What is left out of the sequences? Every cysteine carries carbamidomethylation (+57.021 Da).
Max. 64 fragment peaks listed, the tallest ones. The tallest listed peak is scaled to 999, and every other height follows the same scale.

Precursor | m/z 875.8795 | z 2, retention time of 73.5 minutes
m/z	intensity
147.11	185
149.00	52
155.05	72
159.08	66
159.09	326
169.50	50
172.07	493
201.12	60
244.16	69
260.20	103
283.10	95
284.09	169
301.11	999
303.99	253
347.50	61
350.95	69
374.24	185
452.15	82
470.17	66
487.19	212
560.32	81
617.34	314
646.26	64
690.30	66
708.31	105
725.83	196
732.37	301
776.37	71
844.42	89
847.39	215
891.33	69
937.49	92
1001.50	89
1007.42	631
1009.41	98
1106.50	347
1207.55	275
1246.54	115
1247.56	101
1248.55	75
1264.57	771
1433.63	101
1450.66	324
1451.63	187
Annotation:
mz,ion
147.11,y1
260.20,y2
374.24,y3
560.32,y4
617.34,y5
732.37,y6
847.39,y7
1007.42,y8
1106.50,y9
1207.55,y10
1264.57,y11
1450.66,y12
725.83,y12^2+
172.07,b2
301.11,b3
487.19,b4
1246.54,y11-H2O
1247.56,y11-NH3
1433.63,y12-NH3
155.05,b2-NH3
283.10,b3-H2O
284.09,b3-NH3
470.17,b4-NH3
159.08,int GT
201.12,int TV
159.09,Imm-W
Interpretation: NGEWGTVCDDGWNLK 99%
Theoretical neutral mass: 1749.7417 Da; Intensity explained: 81%; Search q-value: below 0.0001; Neutral mass: 1749.744 Da; Order taken from the database: N1-G2

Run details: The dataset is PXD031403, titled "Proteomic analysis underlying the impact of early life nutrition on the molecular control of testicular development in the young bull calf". The sample analysed here came from Bos taurus. Experimental condition: material: testes parenchyma. The peptides come from proteins digested with trypsin. Data were collected with HCD fragmentation on Q Exactive.